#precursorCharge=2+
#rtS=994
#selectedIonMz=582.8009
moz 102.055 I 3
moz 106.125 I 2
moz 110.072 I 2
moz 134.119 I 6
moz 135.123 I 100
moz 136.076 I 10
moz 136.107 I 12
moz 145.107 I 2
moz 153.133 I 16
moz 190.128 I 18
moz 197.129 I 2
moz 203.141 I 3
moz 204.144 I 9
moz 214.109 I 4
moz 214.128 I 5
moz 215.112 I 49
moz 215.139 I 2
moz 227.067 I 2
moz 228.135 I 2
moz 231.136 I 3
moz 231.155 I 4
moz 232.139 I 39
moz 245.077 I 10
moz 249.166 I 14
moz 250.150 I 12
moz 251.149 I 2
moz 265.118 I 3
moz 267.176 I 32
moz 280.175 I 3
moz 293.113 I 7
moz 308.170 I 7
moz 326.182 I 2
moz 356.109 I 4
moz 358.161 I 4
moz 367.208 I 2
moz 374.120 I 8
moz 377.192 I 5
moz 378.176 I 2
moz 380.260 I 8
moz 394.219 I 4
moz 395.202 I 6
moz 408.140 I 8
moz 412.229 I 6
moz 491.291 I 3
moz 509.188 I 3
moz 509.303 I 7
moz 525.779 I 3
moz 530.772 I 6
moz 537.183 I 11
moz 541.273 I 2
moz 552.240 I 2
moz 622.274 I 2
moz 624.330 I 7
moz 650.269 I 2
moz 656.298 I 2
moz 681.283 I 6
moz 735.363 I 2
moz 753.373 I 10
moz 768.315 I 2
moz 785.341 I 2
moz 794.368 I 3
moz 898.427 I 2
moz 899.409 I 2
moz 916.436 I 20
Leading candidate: NK[+6.0201]YEDEINK[+6.0201] [almost certain]
Modified residues: a heavy SILAC label on K2 and a heavy SILAC label on K9
Molecular formula: C37[13C]12H77N13O19
Theoretical neutral mass: 1163.5861 Da
Error: +1.0 ppm
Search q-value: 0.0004
Peak identities: 153.133 (y1), 267.176 (y2), 380.260 (y3), 509.303 (y4), 624.330 (y5), 753.373 (y6), 377.192 (y6++), 916.436 (y7), 525.779 (y8++), 249.166 (b2), 412.229 (b3), 541.273 (b4), 656.298 (b5), 785.341 (b6), 898.427 (b7), 135.123 (y1-H2O), 136.107 (y1-NH3), 250.150 (y2-NH3), 491.291 (y4-H2O), 735.363 (y6-H2O), 899.409 (y7-NH3), 231.155 (b2-H2O), 232.139 (b2-NH3), 394.219 (b3-H2O), 395.202 (b3-NH3), 768.315 (b6-NH3), 227.067 (int(ED-H2O)), 228.135 (int(IN)), 245.077 (int(ED)), 265.118 (int(YE-CO)), 293.113 (int(YE)), 356.109 (int(EDE-H2O)), 358.161 (int(DEI)), 374.120 (int(EDE)), 408.140 (int(YED)), 537.183 (int(YEDE)), 102.055 (immonium E), 136.076 (immonium Y)

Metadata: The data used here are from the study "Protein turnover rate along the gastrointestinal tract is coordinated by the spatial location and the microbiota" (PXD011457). Organism of origin: Mus musculus. The peptides result from digestion with trypsin. The technique used to fragment the peptides was HCD.